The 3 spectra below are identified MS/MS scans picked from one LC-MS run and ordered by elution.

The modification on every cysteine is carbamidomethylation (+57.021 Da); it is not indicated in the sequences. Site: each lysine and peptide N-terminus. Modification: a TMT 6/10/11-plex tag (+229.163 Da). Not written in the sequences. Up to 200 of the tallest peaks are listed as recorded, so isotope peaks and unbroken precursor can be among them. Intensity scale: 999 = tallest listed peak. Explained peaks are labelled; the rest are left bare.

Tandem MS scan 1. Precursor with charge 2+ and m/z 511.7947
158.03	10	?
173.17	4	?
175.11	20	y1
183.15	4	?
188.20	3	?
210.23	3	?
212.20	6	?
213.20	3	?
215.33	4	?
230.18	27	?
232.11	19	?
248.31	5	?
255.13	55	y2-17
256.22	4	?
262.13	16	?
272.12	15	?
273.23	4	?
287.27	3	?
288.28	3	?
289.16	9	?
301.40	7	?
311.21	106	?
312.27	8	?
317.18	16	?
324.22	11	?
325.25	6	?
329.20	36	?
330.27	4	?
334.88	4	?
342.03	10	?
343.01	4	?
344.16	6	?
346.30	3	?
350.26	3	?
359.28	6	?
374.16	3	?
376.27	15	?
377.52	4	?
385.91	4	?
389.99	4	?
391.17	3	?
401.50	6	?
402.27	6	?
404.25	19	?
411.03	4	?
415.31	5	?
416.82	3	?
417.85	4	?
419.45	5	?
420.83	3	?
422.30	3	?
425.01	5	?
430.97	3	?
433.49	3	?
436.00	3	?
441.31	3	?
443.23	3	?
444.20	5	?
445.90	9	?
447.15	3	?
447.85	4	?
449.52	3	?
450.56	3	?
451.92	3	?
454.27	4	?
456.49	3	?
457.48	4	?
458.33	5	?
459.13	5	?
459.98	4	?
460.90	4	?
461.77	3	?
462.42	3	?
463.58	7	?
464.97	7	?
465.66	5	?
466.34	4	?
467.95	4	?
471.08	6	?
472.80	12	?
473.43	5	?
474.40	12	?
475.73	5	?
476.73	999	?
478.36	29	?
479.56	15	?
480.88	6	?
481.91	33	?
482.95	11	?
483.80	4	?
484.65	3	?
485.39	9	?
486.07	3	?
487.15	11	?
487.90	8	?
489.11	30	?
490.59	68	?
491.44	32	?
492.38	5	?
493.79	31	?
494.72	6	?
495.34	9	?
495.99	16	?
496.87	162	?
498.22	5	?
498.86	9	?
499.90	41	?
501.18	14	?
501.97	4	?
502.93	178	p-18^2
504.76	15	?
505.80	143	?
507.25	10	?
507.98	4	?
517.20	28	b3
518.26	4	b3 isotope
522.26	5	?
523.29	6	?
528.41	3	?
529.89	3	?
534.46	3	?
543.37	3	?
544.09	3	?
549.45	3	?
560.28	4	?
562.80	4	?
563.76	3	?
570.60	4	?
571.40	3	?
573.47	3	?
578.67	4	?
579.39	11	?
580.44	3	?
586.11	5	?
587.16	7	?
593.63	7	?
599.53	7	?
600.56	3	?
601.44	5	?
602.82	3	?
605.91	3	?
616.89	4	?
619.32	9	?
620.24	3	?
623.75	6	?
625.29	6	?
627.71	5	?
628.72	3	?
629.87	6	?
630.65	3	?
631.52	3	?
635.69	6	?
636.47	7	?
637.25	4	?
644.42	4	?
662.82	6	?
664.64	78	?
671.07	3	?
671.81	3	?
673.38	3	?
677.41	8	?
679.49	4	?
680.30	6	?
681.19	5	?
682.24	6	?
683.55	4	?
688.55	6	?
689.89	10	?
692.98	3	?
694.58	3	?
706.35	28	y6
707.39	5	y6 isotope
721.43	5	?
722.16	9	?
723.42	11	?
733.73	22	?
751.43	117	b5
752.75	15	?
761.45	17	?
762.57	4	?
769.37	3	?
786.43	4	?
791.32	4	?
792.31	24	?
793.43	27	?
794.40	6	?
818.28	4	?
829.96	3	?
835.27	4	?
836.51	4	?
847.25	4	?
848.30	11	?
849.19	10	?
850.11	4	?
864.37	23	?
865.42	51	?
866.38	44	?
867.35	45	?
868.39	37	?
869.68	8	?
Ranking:
#1 SSLFSPR, probability 0.99

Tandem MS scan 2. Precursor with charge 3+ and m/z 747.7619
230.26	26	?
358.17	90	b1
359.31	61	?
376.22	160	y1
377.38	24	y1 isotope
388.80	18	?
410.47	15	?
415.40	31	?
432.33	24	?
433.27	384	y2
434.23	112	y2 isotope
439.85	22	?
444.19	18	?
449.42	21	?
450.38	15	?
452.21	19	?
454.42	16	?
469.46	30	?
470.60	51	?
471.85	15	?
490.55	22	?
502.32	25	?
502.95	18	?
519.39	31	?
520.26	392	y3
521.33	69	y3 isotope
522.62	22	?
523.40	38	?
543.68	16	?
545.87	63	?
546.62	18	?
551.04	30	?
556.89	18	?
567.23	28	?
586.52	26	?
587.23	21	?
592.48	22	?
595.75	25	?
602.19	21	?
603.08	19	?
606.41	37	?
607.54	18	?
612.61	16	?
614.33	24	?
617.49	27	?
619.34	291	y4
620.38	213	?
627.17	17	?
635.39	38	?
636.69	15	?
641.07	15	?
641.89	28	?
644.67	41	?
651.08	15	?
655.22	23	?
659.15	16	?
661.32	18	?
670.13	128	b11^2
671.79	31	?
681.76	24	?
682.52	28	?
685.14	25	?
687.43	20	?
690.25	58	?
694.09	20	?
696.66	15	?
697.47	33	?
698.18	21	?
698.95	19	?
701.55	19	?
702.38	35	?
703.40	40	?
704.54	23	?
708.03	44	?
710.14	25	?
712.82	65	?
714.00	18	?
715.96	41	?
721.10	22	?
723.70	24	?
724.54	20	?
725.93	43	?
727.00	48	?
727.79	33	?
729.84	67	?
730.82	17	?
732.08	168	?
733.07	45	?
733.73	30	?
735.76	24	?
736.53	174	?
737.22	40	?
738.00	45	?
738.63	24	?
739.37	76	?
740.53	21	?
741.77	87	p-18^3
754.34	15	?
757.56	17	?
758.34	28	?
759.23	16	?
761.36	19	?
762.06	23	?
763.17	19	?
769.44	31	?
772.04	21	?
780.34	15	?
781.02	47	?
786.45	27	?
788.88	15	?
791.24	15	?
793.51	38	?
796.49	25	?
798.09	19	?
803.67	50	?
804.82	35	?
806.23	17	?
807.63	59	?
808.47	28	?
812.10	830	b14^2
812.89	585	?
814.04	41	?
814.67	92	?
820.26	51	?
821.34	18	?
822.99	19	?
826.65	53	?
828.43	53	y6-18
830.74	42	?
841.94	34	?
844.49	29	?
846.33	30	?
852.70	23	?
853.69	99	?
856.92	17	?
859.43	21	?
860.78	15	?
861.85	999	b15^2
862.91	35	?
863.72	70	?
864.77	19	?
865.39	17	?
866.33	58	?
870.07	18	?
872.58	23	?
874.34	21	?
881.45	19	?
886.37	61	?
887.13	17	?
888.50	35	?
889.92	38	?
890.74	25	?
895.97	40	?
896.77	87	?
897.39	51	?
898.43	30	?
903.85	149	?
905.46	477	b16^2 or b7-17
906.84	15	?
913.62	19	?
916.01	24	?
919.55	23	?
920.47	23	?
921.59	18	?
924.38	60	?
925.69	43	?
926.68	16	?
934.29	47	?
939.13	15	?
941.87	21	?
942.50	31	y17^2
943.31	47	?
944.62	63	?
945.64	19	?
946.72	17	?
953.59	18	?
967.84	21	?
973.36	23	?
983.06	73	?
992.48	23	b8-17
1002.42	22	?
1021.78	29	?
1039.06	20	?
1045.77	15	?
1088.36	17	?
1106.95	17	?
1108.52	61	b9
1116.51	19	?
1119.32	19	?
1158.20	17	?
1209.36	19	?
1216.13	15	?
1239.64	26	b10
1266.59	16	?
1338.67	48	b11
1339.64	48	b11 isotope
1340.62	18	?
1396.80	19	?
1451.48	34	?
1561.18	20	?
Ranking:
#1 QPEIGPASVMVGNLVSGK, probability 0.99

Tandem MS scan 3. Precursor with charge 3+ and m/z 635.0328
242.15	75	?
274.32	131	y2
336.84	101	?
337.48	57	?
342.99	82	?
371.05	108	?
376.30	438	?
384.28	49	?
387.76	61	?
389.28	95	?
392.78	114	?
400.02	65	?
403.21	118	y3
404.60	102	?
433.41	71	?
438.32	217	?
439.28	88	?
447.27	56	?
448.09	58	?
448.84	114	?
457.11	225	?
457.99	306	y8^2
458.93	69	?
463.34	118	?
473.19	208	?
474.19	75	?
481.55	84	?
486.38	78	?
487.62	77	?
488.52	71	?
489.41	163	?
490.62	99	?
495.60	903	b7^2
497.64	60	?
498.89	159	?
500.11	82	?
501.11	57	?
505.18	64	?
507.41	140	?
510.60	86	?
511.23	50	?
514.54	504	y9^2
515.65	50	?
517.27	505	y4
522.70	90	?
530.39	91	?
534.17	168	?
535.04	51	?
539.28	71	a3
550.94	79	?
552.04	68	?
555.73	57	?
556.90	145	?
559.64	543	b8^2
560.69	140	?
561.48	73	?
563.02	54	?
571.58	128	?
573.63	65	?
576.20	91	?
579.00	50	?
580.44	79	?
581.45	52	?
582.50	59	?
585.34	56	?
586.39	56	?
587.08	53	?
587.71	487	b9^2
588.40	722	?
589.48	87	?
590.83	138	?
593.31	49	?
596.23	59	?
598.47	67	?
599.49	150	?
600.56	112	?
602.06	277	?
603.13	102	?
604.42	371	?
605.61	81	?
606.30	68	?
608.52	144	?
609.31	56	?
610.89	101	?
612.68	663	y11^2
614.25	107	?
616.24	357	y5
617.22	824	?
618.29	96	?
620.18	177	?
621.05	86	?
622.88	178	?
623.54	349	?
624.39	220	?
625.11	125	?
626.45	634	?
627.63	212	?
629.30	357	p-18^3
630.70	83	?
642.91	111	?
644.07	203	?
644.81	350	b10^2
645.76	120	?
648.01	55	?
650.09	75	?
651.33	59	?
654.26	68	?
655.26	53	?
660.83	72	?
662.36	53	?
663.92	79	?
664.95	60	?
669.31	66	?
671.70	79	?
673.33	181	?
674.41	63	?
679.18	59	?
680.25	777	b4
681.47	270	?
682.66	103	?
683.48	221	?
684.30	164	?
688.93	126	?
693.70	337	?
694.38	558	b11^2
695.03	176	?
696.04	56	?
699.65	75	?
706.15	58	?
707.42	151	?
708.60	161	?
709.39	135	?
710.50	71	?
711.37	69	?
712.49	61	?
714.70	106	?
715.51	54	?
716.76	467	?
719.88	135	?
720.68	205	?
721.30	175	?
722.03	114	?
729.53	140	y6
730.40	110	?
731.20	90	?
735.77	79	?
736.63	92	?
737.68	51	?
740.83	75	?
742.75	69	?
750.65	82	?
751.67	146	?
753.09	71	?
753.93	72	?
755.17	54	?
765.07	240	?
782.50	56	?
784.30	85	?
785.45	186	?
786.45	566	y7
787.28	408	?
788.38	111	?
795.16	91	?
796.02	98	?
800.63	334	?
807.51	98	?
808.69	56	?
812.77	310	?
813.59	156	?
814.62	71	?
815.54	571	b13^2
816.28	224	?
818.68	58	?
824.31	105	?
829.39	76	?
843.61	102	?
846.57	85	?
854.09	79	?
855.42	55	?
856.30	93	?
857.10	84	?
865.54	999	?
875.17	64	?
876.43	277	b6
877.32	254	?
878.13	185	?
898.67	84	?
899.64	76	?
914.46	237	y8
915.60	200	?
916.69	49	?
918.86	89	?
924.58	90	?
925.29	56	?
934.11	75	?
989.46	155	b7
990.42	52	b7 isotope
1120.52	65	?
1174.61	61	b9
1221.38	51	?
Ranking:
#1 YSSIPVIQGIVNEVR, probability 0.99

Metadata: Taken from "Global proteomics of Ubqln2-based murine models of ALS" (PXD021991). Species in the dataset: Homo sapiens and Mus musculus. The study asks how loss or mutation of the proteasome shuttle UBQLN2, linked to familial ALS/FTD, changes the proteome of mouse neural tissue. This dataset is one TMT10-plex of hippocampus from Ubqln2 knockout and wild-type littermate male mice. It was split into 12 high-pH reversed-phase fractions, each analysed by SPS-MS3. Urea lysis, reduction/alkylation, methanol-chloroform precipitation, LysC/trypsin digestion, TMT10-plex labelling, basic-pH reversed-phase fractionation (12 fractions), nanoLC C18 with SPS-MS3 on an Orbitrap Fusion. Sample conditions: material: hippocampus; tmt channels: Ubqln2 knockout and wild type littermates mixed; method: TMT10-plex SPS-MS3, Orbitrap Fusion; fraction: 2. Proteolytic enzyme: trypsin. Acquired with CID fragmentation. Expect fragment mass errors of up to 0.5 m/z.